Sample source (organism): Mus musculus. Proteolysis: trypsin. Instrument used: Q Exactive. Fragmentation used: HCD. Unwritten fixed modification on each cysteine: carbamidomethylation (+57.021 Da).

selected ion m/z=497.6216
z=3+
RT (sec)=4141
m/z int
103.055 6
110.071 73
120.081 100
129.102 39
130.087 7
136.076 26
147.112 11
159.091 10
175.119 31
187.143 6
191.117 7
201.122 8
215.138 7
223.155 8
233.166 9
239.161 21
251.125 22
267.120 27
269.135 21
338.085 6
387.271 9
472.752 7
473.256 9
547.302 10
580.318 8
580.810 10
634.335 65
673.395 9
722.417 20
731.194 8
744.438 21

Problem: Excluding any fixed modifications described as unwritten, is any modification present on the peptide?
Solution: Yes, it has a diglycine remnant of ubiquitin on K2.

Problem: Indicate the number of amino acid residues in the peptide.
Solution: The peptide is 12 residues long.

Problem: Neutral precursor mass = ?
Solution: 1489.843 Da, obtained as 3 × (m/z − 1.00728).

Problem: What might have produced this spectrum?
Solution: VK[+114.0429]ALFAISCLVR
Assignment confidence: 99%

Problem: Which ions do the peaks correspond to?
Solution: 175.119 y1, 387.271 y3, 547.302 y4, 634.335 y5, 673.395 b5, 744.438 b6, 120.081 F immonium

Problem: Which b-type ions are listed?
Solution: b5 and b6.

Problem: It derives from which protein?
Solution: Hsp70-binding protein 1 (Hspbp1, Q99P31), residues 204 to 215.